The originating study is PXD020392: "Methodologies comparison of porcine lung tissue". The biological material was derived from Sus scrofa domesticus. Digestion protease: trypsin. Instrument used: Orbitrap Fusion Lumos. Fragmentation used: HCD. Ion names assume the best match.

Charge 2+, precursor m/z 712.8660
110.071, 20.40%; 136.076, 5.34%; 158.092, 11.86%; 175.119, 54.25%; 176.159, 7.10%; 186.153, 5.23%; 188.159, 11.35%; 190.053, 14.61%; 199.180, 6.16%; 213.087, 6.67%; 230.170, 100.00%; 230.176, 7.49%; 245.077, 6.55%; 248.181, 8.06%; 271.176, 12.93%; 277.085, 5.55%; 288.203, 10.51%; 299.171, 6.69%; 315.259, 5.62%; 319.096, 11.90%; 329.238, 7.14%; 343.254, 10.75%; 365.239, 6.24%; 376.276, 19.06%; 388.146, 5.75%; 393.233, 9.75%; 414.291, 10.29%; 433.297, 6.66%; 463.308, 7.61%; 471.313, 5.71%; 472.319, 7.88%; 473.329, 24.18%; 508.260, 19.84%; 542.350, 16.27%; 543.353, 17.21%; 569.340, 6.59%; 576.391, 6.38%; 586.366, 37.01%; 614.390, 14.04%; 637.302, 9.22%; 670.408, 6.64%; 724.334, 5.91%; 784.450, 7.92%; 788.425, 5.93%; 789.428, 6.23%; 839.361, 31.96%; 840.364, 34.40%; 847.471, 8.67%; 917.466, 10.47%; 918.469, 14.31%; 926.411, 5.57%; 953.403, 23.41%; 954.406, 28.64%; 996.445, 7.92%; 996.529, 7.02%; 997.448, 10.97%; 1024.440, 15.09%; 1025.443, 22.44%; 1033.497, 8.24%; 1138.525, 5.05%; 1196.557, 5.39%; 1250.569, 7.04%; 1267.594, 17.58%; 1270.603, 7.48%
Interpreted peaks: y1 +R (175.119) | y2 +I (288.203) | y4 +AL (472.319) | y5 +N (586.366) | y7 +SD (788.425) | y8 +E (917.466) | b1 +[+229.1629]-Y (393.233) | b2 +D (508.260) | b3 +E (637.302) | b4 +S (724.334) | b5 +D (839.361) | b6 +N (953.403) | b7 +A (1024.440) | y1-NH3 (158.092) | y2-NH3 (271.176) | y5-NH3 (569.340) | a1 (365.239) | a7 (996.445) | int(NAL) (299.171) | int(SDNA) (388.146) | imm(Y) (136.076) | intact tag (230.170) | b5 isotope (840.364)
Possible sequences:
  [+229.1629]-YDESDNALIR	0.99
Modified residues: a TMT 6/10/11-plex tag on the N-terminus | Chemical formula: C58[13C]4H98N15[15N]O22 | Monoisotopic mass: 1423.7146 Da | Intensity explained: 50% | Bonds covered: 9 of 9 | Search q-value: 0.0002 | Observed mass: 1423.717 Da
Likely co-fragmented peptide: [+229.1629]-LAQQNPDLHNAELSK[+229.1629]/3 at m/z 712.73, with y1 (376.276) | b2 (414.291) | y2 (463.308) | b3 (542.350) | y3 (576.391) | b4 (670.408) | b5 (784.450) | b7 (996.529)